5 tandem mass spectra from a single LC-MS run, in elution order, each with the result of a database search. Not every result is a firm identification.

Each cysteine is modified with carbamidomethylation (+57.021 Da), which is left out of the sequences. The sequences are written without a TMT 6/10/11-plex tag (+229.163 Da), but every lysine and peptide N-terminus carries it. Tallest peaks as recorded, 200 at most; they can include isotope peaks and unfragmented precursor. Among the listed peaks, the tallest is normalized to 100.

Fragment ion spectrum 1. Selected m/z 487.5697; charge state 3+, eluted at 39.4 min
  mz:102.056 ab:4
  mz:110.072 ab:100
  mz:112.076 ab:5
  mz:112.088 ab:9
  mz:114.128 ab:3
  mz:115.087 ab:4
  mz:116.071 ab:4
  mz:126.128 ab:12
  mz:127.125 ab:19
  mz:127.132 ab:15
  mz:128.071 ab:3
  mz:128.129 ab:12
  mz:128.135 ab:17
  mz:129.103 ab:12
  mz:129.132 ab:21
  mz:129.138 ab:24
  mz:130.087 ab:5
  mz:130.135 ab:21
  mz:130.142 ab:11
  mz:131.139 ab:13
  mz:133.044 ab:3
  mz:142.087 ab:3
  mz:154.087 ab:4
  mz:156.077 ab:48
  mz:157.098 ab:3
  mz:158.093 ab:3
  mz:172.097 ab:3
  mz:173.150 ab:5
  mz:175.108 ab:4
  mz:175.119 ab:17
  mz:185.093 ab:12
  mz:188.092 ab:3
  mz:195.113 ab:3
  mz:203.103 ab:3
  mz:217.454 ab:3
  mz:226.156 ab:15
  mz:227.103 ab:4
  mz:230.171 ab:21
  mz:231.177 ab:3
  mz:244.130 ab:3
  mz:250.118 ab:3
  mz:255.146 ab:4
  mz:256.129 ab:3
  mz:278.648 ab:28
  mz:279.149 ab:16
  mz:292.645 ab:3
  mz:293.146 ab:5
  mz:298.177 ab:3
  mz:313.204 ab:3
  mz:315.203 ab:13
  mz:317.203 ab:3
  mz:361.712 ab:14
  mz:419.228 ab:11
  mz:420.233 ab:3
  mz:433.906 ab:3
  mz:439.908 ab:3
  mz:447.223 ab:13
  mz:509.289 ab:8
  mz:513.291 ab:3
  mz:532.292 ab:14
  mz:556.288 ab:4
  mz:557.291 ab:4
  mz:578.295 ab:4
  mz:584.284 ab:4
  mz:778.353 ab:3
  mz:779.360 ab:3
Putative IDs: no reliable match

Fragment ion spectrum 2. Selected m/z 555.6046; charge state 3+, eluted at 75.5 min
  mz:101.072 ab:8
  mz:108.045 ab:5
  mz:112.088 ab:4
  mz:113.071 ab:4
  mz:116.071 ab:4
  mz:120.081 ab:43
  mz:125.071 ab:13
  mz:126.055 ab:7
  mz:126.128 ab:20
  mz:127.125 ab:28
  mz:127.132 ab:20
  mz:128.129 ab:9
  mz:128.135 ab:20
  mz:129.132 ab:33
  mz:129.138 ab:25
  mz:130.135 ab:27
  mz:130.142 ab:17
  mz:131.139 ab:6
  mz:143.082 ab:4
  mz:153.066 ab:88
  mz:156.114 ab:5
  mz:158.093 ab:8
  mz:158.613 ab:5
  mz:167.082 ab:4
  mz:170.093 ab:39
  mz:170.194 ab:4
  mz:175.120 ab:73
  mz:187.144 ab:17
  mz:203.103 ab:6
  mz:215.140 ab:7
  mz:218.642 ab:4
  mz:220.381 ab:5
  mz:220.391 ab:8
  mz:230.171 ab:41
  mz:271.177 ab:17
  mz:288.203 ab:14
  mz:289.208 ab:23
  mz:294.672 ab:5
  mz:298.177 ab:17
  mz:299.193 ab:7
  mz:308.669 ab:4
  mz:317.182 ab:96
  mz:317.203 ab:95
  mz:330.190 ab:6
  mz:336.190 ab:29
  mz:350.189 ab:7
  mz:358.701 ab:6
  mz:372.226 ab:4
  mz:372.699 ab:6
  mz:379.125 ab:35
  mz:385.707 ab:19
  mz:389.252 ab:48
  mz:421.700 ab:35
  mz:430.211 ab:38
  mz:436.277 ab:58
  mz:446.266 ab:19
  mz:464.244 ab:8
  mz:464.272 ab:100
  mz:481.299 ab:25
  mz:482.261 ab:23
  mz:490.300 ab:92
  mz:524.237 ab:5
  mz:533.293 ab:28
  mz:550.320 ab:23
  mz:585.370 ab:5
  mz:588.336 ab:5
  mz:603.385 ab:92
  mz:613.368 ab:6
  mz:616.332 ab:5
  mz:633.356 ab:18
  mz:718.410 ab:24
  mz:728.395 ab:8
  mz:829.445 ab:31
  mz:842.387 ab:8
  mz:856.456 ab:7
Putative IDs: unassigned

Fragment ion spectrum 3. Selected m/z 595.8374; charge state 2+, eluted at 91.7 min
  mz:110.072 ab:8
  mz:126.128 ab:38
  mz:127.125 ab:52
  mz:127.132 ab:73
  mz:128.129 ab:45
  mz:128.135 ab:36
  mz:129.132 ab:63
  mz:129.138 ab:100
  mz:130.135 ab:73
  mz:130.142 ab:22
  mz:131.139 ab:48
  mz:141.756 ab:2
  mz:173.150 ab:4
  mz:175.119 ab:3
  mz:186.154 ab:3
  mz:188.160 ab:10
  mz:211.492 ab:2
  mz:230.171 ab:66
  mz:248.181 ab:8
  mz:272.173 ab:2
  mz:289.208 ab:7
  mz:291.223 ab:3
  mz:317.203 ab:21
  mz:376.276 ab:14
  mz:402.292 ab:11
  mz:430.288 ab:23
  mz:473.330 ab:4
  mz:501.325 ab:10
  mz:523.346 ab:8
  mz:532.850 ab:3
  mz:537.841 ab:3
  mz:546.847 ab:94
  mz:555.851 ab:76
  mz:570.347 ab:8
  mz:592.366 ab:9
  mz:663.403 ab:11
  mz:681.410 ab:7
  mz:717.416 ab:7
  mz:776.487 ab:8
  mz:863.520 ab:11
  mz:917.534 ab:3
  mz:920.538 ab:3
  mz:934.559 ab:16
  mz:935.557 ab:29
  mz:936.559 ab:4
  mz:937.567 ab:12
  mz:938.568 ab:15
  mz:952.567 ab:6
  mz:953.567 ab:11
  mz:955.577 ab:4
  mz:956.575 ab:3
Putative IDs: unknown

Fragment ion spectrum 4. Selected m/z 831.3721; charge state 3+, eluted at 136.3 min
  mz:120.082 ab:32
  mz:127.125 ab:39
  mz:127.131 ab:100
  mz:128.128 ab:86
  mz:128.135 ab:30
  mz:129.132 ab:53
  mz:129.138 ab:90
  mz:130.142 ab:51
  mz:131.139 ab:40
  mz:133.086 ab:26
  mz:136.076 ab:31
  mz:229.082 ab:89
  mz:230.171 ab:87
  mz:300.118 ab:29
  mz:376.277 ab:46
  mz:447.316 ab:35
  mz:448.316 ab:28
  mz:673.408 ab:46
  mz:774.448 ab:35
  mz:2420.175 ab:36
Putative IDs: none found

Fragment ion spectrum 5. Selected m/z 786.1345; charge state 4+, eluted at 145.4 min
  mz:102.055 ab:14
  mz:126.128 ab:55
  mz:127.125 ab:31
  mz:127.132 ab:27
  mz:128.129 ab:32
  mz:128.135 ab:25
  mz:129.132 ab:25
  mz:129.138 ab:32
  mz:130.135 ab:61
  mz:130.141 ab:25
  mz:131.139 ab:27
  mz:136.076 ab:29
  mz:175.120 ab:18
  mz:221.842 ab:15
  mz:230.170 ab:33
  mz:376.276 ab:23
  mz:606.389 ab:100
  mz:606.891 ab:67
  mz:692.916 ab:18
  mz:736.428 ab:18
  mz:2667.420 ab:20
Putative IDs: no confident match

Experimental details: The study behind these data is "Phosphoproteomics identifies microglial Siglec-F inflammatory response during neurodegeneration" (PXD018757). In terms of species, the sample is from Mus musculus. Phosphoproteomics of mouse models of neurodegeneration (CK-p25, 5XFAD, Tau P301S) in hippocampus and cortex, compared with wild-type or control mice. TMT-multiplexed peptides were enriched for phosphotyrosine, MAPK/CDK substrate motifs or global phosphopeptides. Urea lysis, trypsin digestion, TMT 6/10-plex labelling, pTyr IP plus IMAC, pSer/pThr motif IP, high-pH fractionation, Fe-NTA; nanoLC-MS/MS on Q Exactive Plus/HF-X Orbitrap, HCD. Conditions of this sample: method: TMT labelled, phosphopeptide enrichment, LC-MS/MS. Protease used: trypsin. Fragmentation technique: HCD.